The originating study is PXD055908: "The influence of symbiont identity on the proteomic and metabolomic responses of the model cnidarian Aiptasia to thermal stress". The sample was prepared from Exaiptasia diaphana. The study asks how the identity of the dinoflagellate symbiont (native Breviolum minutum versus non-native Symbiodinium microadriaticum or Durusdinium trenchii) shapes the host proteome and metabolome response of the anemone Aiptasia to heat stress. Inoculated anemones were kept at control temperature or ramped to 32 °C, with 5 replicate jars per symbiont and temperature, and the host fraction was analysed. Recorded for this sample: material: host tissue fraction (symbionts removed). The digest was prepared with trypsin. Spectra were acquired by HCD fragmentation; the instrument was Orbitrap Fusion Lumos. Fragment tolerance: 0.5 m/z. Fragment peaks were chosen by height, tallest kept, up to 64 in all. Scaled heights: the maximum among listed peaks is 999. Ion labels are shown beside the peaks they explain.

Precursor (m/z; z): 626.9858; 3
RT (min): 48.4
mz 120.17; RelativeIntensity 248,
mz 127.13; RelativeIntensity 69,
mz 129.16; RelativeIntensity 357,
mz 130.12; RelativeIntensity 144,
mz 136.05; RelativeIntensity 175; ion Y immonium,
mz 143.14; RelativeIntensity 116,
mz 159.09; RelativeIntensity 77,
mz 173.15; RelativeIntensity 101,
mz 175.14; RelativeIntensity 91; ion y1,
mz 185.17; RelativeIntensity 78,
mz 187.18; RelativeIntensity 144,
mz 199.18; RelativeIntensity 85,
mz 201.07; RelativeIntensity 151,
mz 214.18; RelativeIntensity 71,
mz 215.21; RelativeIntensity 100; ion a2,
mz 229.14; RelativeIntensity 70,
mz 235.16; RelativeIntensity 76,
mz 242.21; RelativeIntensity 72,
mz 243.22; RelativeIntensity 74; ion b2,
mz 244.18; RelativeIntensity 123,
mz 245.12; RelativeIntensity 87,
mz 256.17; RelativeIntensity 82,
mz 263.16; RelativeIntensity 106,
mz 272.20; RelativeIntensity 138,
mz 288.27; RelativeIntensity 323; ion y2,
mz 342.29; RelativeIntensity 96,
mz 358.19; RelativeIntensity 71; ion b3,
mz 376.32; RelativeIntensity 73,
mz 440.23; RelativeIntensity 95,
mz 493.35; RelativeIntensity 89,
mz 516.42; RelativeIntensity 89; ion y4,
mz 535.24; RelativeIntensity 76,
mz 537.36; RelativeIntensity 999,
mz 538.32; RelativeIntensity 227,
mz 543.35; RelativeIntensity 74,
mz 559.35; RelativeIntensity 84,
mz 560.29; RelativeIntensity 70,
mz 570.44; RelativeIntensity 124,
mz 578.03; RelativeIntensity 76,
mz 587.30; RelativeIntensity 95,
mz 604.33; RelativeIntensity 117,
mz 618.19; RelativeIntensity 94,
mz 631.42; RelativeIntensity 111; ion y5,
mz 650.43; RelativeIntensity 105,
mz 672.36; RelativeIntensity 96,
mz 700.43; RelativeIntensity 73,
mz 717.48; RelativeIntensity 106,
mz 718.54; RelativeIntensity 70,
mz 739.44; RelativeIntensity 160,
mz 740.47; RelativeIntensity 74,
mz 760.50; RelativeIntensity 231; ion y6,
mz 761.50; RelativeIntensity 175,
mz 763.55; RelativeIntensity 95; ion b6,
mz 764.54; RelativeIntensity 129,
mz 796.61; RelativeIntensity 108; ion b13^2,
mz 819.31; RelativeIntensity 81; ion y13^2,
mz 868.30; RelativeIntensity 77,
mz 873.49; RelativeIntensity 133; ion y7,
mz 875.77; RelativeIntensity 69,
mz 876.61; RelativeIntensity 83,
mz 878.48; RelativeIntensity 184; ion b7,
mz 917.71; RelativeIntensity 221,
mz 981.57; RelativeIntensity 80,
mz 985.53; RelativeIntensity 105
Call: KNDYLEDKIEDLDLR 0.99
Molecular formula: C81H131N21O30
Error: -0.8 ppm
Share of listed intensity explained: 23%
Cleavages seen: 10 of 14
Order taken from the database: K1-N2, Y4-E6, L12-D13